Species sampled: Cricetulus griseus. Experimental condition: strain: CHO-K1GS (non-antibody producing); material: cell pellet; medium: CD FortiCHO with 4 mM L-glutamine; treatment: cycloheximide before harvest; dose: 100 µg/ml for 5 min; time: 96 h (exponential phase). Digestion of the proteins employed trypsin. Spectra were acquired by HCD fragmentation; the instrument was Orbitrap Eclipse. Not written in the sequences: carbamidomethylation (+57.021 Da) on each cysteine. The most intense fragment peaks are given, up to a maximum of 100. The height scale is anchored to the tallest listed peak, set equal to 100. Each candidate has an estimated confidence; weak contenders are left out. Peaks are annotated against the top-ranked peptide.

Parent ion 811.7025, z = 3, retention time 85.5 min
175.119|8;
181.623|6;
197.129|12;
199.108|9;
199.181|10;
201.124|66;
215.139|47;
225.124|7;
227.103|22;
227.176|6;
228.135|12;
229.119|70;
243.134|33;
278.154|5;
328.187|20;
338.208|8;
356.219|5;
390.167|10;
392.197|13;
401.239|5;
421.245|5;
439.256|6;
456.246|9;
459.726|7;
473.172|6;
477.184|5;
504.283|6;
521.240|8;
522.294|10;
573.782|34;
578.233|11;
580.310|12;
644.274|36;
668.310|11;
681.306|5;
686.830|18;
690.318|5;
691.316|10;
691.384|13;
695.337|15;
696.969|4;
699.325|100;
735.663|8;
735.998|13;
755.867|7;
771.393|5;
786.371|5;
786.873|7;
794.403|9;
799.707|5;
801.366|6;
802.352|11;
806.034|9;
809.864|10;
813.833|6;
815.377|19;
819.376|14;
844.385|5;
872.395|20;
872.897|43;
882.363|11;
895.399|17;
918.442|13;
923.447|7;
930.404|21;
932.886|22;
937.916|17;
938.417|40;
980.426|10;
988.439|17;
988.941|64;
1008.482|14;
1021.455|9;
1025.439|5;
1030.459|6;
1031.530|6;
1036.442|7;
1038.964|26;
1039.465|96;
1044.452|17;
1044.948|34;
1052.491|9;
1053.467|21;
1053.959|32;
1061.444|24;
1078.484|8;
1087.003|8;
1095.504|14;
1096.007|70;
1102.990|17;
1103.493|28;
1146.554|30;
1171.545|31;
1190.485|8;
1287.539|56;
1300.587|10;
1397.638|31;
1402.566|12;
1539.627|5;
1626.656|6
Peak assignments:
* 278.15 = y2
* 392.20 = y3
* 521.24 = y4
* 668.31 = y5
* 815.38 = y6
* 930.40 = y7
* 1061.44 = y8
* 1190.49 = y9
* 1287.54 = y10
* 644.27 = y10++
* 1402.57 = y11
* 1539.63 = y12
* 1626.66 = y13
* 813.83 = y13++
* 882.36 = y14++
* 932.89 = y15++
* 1053.47 = y17++
* 1102.99 = y18++
* 735.66 = y18+++
* 229.12 = b2
* 328.19 = b3
* 456.25 = b4
* 1031.53 = b9
* 1146.55 = b10
* 573.78 = b10++
* 686.83 = b12++
* 809.86 = b14++
* 1021.46 = b17++
* 1078.48 = b18++
* 980.43 = y16-H2O++
* 1044.45 = y17-H2O++
* 1044.95 = y17-NH3++
* 201.12 = a2
* 473.17 = internal DPEM
* 477.18 = internal HSHD
* 736.00 = y18+++ iso1
* 1103.49 = y18++ iso1
Call: DLVQLTHSHDPEMDFFENMK
Conf.: very strong, 99%
Molecular formula: C106H157N27O35S2; Backbone bonds with an ion: 17 of 19; Neutral mass: 2432.086 Da; Stretches of unproven order: D1-L2, M19-K20